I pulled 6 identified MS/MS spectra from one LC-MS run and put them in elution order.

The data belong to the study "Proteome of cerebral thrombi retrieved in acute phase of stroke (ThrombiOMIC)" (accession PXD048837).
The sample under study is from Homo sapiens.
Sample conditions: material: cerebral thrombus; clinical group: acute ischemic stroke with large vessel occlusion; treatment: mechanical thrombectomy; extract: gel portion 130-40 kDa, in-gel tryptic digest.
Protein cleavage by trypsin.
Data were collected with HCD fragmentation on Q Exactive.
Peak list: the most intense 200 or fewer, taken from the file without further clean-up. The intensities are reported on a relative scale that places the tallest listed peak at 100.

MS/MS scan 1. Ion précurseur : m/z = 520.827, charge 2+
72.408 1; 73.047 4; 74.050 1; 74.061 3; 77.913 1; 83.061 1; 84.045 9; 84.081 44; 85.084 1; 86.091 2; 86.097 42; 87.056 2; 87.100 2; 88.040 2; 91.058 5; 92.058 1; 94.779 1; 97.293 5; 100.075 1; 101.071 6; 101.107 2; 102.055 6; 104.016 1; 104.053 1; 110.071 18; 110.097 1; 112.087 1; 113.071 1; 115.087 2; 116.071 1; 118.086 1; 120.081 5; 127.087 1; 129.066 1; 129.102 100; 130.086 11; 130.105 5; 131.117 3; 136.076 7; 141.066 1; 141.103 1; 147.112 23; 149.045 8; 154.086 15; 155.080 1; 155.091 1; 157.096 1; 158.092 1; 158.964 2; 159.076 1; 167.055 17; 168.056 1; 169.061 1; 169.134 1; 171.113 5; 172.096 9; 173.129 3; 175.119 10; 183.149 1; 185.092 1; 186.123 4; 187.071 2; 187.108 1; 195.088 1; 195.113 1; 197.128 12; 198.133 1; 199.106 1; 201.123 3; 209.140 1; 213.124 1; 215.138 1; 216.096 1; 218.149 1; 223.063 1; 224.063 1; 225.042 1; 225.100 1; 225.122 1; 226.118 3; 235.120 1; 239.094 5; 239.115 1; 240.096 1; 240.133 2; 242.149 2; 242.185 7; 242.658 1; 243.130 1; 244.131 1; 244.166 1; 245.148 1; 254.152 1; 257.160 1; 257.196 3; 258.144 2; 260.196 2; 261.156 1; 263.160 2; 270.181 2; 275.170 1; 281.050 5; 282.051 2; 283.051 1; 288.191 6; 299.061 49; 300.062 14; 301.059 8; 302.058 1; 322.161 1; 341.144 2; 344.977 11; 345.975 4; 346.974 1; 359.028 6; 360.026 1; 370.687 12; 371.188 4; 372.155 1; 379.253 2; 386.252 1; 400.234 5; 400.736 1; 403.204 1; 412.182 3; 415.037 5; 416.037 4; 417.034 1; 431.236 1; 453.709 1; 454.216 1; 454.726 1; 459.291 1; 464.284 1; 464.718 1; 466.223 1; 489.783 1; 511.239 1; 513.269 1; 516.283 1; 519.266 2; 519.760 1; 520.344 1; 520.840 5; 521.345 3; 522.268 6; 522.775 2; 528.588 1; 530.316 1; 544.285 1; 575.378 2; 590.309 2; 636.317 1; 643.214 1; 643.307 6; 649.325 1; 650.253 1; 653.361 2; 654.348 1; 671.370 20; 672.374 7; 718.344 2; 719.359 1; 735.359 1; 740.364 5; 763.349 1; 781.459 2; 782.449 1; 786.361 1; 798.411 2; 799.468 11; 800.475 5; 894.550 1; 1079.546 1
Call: LKKPDQAIK [99%]
Assigned peaks:
84.045	imm(Q-17)
84.081	imm(K-17)
85.084	imm(K-17) isotope
86.097	imm(L/I)
87.100	imm(L/I) isotope
88.040	imm(D)
101.071	imm(Q)
101.107	imm(K)
129.102	y1-18
130.086	y1-17
130.105	y1-18 isotope
147.112	y1
242.185	b2
260.196	y2
341.144	int. PDQ
400.234	y7^2+
400.736	y7^2+ isotope
412.182	int. PDQA
459.291	y4
464.284	y8^2+
653.361	y6-18
654.348	y6-17
671.370	y6
672.374	y6 isotope
781.459	b7
782.449	y7-17
799.468	y7
800.475	y7 isotope
894.550	b8

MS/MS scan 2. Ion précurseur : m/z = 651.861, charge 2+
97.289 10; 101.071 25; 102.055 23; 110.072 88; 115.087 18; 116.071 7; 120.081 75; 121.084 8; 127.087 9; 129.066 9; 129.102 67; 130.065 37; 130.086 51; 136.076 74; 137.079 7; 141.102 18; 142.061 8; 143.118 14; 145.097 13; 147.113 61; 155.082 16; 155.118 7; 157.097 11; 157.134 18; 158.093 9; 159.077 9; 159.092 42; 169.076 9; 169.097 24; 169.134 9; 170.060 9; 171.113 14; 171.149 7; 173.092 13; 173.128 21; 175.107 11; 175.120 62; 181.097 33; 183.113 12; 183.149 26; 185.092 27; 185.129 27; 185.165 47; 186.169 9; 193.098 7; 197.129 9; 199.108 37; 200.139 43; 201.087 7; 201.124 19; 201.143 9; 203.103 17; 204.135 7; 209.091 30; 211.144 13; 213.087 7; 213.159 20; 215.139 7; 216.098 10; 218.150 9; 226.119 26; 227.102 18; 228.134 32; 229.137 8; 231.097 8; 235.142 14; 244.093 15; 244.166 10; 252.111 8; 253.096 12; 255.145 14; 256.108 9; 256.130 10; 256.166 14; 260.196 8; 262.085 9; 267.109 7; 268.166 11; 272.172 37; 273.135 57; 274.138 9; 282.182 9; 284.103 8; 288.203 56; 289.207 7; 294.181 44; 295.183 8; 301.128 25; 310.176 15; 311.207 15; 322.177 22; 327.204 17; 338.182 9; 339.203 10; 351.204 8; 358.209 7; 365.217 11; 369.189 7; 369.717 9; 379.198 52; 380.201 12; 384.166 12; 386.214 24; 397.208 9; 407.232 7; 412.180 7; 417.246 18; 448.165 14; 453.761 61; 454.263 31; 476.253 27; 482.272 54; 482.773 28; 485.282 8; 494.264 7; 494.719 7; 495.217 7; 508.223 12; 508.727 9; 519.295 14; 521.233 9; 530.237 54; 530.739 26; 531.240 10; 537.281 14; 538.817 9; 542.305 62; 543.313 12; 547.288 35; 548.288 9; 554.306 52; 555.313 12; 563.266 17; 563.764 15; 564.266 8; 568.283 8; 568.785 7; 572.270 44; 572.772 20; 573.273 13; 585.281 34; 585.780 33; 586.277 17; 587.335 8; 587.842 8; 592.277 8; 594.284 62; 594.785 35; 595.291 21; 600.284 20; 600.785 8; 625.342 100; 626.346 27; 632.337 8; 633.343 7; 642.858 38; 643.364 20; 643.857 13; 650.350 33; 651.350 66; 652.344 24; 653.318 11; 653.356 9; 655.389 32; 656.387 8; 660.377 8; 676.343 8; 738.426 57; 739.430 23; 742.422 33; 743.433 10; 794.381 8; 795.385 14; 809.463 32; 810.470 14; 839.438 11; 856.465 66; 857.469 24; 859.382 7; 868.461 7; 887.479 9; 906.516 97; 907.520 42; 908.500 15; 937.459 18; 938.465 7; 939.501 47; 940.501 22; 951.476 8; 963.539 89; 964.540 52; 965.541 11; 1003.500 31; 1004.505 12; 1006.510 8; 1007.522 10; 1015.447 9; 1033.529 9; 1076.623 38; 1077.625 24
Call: EPLGPALAHELR [99%]
Assigned peaks:
102.055	a1
110.072	imm(H)
158.093	y1-17
175.120	y1
199.108	a2
209.091	b2-18
226.119	int. GPA
227.102	b2
256.166	int. ALA
268.166	int. PLG
282.182	int. PAL
288.203	y2
289.207	y2 isotope
322.177	b3-18
339.203	int. LGPA
365.217	int. PLGP
369.717	y6^2+
379.198	b4-18
380.201	b4-18 isotope
397.208	b4
417.246	y3
453.761	y8^2+
454.263	y8^2+ isotope
476.253	b5-18
482.272	y9^2+
482.773	y9^2+ isotope
494.264	b5
537.281	y4-17
538.817	y10^2+
547.288	b6-18
548.288	b6-18 isotope
554.306	y4
555.313	y4 isotope
587.335	y11^2+
587.842	y11^2+ isotope
625.342	y5
626.346	y5 isotope
642.858	precursor-18^2+
643.364	precursor-18^2+ isotope
660.377	b7-18
738.426	y6
739.430	y6 isotope
809.463	y7
810.470	y7 isotope
868.461	b9-18
906.516	y8
907.520	y8 isotope
963.539	y9
964.540	y9 isotope
965.541	y9 2nd isotope
1076.623	y10
1077.625	y10 isotope
Likely also present: NWM(+15.99)NSLGVNPR, 2+, precursor 652.31. Ions: y2 272.172, b2 301.128, y3 386.214, b3 448.165, y4 485.282, y5 542.305, y6 655.389, y7 742.422, y8 856.465, y9 1003.500

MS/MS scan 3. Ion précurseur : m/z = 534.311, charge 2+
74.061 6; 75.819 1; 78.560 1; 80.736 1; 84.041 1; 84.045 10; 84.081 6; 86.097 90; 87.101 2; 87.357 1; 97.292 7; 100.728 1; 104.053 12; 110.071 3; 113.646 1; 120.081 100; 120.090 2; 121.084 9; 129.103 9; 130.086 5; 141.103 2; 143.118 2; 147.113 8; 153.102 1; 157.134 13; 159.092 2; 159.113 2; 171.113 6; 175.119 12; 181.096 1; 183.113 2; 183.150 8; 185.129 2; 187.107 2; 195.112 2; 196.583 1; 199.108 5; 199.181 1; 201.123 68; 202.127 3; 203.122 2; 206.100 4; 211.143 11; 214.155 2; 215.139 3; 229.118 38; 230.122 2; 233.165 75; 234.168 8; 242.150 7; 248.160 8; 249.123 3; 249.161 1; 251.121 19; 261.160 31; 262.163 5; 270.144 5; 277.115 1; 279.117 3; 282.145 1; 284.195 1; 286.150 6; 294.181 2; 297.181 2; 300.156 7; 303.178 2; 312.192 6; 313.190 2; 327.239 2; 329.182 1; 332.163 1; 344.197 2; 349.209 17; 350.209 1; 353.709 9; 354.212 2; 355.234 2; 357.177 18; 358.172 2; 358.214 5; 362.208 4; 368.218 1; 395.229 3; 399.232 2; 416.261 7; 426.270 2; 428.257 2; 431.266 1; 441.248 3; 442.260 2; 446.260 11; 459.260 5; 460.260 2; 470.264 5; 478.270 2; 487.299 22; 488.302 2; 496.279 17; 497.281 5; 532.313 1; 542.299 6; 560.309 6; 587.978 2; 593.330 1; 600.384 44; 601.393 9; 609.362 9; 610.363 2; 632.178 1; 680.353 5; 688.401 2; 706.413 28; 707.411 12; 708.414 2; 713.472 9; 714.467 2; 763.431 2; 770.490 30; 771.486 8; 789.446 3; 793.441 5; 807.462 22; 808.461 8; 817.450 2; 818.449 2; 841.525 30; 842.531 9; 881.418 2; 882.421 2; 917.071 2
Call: FLTPLFTTK [99%]
Assigned peaks:
74.061	imm(T)
84.081	imm(K-17)
86.097	imm(L/I)
87.101	imm(L/I) isotope
120.081	imm(F)
121.084	imm(F) isotope
129.103	y1-18
130.086	y1-17
147.113	y1
171.113	int. TP-28
181.096	int. TP-18
183.150	int. PL-28
199.108	int. TP
211.143	int. PL
215.139	int. LT
233.165	a2
234.168	a2 isotope
248.160	y2
249.123	int. FT
249.161	y2 isotope
261.160	b2
262.163	b2 isotope
294.181	int. LTP-18
312.192	int. LTP
344.197	b3-18
349.209	y3
350.209	y3 isotope
353.709	y6^2+
354.212	y6^2+ isotope
358.214	int. PLF
362.208	b3
395.229	y7-18^2+
431.266	a4
441.248	b4-18
459.260	b4
460.260	b4 isotope
478.270	y4-18
496.279	y4
497.281	y4 isotope
560.309	int. PLFTT
609.362	y5
610.363	y5 isotope
688.401	y6-18
706.413	y6
707.411	y6 isotope
708.414	y6 2nd isotope
789.446	y7-18
807.462	y7
808.461	y7 isotope

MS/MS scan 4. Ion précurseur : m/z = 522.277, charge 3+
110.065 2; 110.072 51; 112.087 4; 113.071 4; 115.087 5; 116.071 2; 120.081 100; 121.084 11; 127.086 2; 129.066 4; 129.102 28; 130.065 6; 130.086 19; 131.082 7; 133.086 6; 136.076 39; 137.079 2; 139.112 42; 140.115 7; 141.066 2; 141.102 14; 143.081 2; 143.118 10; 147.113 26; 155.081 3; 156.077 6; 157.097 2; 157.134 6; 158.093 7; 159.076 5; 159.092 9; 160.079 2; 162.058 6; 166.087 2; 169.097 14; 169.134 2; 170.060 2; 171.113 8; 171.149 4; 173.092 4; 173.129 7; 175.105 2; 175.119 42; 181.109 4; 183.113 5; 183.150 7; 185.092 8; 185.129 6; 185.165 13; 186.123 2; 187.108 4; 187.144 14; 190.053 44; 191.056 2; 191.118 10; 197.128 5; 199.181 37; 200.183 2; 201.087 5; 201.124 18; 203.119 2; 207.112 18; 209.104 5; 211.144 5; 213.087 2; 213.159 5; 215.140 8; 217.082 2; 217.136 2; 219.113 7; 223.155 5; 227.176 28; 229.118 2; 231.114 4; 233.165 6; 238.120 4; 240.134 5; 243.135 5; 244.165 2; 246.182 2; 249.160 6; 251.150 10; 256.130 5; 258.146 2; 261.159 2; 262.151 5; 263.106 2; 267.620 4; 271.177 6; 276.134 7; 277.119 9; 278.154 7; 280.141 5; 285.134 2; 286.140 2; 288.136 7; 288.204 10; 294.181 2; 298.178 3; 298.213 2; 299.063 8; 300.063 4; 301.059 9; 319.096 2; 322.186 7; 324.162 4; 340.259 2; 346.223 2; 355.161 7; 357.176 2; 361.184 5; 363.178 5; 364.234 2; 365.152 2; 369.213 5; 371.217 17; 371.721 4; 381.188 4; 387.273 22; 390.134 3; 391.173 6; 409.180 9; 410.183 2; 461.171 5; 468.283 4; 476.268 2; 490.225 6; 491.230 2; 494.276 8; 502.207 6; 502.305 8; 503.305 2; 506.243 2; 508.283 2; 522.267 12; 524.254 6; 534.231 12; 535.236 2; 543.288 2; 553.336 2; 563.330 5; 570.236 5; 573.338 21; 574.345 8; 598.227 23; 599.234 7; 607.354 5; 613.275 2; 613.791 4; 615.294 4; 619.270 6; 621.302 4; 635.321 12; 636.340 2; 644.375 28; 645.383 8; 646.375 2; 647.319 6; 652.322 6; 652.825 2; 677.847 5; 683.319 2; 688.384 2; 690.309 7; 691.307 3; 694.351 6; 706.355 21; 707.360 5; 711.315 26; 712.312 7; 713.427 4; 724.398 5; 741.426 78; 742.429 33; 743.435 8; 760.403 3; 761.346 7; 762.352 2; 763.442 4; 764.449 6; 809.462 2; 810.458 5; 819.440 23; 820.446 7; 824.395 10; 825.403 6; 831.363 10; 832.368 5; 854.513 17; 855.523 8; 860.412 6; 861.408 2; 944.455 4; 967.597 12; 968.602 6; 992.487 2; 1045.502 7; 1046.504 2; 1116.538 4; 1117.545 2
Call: (+42.01)-M(+15.99)EAAHLLPAADVLR [99%]
Assigned peaks:
110.072	imm(H)
112.087	imm(R-17)
158.093	y1-17
162.058	a1
175.119	y1
190.053	b1
191.056	b1 isotope
240.134	int. PAA
271.177	y2-17
280.141	int. AAH
286.140	int. ADV
288.204	y2
319.096	b2
322.186	int. AHL
355.161	int. PAAD
357.176	int. AADV
364.234	int. HLL
371.217	y7^2+
371.721	y7^2+ isotope
387.273	y3
390.134	b3
461.171	b4
502.305	y4
503.305	y4 isotope
534.231	b5-64
535.236	b5-64 isotope
570.236	a5
573.338	y5
574.345	y5 isotope
598.227	b5
599.234	b5 isotope
644.375	y6
645.383	y6 isotope
647.319	b6-64
683.319	a6
688.384	y13^2+
711.315	b6
724.398	y7-17
741.426	y7
742.429	y7 isotope
743.435	y7 2nd isotope
760.403	b7-64
824.395	b7
825.403	b7 isotope
854.513	y8
855.523	y8 isotope
967.597	y9
968.602	y9 isotope
992.487	b9

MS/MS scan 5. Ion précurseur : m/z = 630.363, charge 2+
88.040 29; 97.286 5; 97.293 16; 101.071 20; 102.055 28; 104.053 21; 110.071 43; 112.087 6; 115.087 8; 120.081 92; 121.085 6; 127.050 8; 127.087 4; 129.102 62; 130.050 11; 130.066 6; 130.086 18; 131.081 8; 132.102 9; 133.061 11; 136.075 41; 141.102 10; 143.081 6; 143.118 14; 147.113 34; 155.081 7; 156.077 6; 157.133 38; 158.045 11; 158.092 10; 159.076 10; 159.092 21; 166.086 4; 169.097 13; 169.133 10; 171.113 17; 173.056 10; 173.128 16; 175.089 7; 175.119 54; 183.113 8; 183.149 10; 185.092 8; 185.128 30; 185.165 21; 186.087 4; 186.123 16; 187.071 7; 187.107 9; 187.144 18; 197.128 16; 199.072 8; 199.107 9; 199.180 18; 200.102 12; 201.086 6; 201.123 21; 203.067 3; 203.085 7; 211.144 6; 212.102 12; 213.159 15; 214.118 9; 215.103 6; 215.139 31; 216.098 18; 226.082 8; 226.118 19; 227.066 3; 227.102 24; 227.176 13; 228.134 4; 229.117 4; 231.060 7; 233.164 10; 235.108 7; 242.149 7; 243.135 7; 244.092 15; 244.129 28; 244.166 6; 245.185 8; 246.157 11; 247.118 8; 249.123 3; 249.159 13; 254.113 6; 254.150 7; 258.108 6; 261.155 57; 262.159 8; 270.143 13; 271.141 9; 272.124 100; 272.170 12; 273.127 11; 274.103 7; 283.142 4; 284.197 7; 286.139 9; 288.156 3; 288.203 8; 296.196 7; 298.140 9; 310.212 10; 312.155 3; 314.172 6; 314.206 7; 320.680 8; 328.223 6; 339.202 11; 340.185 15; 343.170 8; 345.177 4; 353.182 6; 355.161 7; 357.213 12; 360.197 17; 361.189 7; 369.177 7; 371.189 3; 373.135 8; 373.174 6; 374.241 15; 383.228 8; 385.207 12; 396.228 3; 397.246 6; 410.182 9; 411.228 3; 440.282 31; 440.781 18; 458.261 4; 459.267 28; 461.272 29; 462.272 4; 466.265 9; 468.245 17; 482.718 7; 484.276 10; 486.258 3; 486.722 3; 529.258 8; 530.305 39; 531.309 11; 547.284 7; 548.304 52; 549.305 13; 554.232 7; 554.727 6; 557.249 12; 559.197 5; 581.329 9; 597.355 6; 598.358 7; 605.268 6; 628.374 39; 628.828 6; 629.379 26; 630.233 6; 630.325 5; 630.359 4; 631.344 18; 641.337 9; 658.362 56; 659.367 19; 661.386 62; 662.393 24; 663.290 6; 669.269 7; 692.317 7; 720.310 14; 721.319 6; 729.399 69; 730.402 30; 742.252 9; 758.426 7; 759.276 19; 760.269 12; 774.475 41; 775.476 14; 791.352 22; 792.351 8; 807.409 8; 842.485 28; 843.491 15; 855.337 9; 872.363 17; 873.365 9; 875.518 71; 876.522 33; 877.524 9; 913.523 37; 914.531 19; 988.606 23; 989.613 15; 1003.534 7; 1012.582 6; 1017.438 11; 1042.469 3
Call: GDVLTLLSSINK [99%]
Assigned peaks:
88.040	imm(D)
129.102	y1-18
130.086	y1-17
147.113	y1
173.056	b2
244.129	a3
254.113	b3-18
261.155	y2
262.159	y2 isotope
270.143	int. LSS-18
272.124	b3
273.127	b3 isotope
288.156	int. LSS
296.196	int. VLT-18
310.212	int. LTL-18
314.206	int. VLT
328.223	int. LTL
357.213	y3-17
374.241	y3
385.207	b4
458.261	a5
461.272	y4
462.272	y4 isotope
468.245	b5-18
486.258	b5
548.304	y5
549.305	y5 isotope
581.329	b6-18
630.359	precursor^2+
661.386	y6
662.393	y6 isotope
774.475	y7
775.476	y7 isotope
875.518	y8
876.522	y8 isotope
877.524	y8 2nd isotope
988.606	y9
989.613	y9 isotope

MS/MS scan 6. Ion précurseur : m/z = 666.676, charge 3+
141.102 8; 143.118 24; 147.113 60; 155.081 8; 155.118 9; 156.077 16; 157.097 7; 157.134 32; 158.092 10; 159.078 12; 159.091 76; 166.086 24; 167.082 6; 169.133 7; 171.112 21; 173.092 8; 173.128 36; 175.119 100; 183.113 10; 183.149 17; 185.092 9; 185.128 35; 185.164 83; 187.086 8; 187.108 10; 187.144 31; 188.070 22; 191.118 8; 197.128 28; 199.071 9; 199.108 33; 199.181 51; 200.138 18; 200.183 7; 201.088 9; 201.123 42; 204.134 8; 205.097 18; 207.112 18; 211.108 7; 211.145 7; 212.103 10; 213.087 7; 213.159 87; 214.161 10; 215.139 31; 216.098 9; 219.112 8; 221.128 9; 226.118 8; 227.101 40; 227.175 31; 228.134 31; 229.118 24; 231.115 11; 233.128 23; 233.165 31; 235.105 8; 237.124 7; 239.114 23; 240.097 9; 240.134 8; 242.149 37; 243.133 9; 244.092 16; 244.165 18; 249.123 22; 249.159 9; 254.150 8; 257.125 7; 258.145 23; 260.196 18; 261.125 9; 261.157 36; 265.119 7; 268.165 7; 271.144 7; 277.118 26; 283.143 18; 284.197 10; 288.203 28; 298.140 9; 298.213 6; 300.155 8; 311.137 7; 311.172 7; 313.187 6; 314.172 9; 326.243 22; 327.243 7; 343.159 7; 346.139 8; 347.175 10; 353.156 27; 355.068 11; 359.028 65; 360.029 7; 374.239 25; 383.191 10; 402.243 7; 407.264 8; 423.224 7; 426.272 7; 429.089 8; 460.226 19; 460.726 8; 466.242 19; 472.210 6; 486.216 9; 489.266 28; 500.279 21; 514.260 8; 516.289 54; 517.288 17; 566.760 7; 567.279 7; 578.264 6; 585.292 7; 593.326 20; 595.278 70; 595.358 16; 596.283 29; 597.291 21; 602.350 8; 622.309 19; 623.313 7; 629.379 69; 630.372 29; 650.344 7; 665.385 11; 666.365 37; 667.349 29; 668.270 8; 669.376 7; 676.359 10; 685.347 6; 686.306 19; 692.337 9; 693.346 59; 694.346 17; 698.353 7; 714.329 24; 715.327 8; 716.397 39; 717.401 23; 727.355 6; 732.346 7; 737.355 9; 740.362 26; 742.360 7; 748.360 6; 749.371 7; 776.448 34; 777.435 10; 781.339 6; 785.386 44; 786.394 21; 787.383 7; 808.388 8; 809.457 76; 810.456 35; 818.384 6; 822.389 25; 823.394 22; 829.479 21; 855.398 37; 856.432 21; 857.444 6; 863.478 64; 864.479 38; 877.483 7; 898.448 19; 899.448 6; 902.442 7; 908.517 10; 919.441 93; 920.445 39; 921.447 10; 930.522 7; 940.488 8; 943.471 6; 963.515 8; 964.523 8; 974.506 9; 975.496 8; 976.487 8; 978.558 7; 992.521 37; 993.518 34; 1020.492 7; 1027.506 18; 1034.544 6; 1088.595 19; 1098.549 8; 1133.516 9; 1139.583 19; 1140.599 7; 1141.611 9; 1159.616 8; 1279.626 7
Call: AGLLALEFYTPEAFNWR [90%]
Assigned peaks:
158.092	y1-17
159.091	imm(W)
175.119	y1
242.149	b3
347.175	y5^2+
426.272	b5
460.226	y7^2+
460.726	y7^2+ isotope
622.309	y4
623.313	y4 isotope
693.346	y5
694.346	y5 isotope
822.389	y6
823.394	y6 isotope
919.441	y7
920.445	y7 isotope
921.447	y7 2nd isotope
1020.492	y8
Likely also present: THNLEPYFESFINNLR, 3+, precursor 665.33. Ions: b2 239.114, y2 288.203, b3 353.156, y3 402.243, b4 466.242, y4 516.289, b6 692.337, b7 855.398, y7 863.478, y8 992.521, y9 1139.583